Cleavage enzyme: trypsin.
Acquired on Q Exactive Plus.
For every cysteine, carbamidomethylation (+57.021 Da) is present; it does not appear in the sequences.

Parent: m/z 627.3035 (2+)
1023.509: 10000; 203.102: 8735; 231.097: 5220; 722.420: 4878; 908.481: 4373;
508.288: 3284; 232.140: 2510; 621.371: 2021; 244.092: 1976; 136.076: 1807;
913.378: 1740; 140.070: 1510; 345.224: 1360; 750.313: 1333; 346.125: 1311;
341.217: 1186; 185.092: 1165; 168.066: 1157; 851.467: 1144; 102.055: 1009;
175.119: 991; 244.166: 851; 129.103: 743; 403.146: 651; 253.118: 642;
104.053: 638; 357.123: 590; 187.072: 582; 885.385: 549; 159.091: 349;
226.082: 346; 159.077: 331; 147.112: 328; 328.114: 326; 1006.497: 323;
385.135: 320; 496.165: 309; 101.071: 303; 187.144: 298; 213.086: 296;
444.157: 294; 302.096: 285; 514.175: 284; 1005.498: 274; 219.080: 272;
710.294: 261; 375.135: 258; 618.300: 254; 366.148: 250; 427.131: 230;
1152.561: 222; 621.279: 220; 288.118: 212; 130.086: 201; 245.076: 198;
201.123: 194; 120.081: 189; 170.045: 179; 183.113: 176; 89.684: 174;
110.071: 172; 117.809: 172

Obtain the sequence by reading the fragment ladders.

Precursor (2+) at m/z 627.3035: neutral mass 1252.592 Da.

Series: y; read from: C-terminus; start: water plus a proton (19.018):
y1 175.119: +156.101 = R
y2 232.140: +57.021 = G
y3 345.224: +113.084 = L/I
y4 508.288: +163.064 = Y
y5 621.371: +113.083 = L/I
y6 722.420: +101.049 = T
y7 851.467: +129.047 = E
y8 908.481: +57.014 = G
y9 1023.509: +115.028 = D
y10 1152.561: +129.052 = E
What is left from the last y ion to MH+: 101.04 = T

b series, reading in from the N-terminus, initial value a proton (1.007):
b2 231.097: +230.090 = a mass that would fit E + T, or M + V
b3 346.125: +115.028 = D
b4 403.146: +57.021 = G

The spectrum matches TEDGETLYIGR, whose calculated mass is 1252.594 Da. Caveat: nothing in these steps tells L from I.

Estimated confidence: confident, 99%
Fragment matches:
  175.12 y(1)
  232.14 y(2)
  345.22 y(3)
  508.29 y(4)
  621.37 y(5)
  722.42 y(6)
  851.47 y(7)
  908.48 y(8)
  1023.51 y(9)
  1152.56 y(10)
  231.10 b(2)
  346.13 b(3)
  403.15 b(4)
  1005.50 y(9)-H2O
  213.09 b(2)-H2O
  328.11 b(3)-H2O
  385.14 b(4)-H2O
  514.18 b(5)-H2O
  203.10 a(2)
  618.30 p-H2O²⁺
  159.08 int(GE-CO)
  187.07 int(GE)
  245.08 int(ED)
  288.12 int(GET)
  302.10 int(EDG)
  102.06 immonium E
  136.08 immonium Y
  1006.50 y(9)-H2O iso1